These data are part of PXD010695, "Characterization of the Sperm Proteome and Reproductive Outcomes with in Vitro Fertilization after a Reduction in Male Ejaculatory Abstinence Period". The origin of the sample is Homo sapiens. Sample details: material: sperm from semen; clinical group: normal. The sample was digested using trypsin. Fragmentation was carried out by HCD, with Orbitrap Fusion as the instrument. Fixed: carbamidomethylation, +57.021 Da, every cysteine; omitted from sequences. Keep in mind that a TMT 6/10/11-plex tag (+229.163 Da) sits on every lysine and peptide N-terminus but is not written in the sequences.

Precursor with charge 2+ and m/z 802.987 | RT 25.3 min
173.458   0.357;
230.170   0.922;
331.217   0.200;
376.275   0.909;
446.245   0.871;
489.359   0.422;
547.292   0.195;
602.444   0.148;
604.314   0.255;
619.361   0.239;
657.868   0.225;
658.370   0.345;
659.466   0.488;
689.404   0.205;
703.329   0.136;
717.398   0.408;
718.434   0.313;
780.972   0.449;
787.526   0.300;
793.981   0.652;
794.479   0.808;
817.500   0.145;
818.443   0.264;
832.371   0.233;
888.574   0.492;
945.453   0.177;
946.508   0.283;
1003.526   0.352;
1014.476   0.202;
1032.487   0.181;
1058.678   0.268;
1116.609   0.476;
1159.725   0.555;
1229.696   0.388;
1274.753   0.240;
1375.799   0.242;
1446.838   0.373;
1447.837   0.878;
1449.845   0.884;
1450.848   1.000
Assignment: TDTGLTQGLLK
Estimated probability: 99%
Chemical formula: C65[13C]8H127N15[15N]2O22
Monoisotopic mass: 1603.9551 Da
Matched intensity: 61%
Cleavages seen: 10 of 10
Protein: Ropporin-1-like protein (ROPN1L, Q96C74)
Residues: 70-80
Protein's organism: Homo sapiens
Identified fragments:
- whole tag, 230.170
- b1+, 331.217
- y1+, 376.275
- b2+, 446.245
- y2+, 489.359
- b3+, 547.292
- y3+, 602.444
- b4+, 604.314
- y4+, 659.466
- a5+, 689.404
- b5+, 717.398
- y5+, 787.526
- precursor-H2O++, 793.981
- precursor-NH3++, 794.479
- b6+, 818.443
- y6+, 888.574
- b7+, 946.508
- b8+, 1003.526
- y8+, 1058.678
- b9+, 1116.609
- y9+, 1159.725
- b10+, 1229.696
- y10+, 1274.753